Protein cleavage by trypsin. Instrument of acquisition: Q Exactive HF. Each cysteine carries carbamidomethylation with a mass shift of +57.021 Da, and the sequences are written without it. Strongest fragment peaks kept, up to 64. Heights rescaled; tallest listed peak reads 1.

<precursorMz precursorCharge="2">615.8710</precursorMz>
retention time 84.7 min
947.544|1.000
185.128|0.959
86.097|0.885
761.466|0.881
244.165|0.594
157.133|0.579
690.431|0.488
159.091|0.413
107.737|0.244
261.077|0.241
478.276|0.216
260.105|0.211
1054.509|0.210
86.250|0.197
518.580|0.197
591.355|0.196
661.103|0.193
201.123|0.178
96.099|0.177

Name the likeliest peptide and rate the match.
1. ALVWAVLFVGR | 0.99

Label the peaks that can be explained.
947.544: y8; 185.128: b2; 86.097: imm. L/I; 761.466: y7; 157.133: a2; 690.431: y6; 159.091: imm. W; 478.276: y4; 591.355: y5

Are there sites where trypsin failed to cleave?
Zero missed sites.

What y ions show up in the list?
y4, y5, y6, y7 and y8.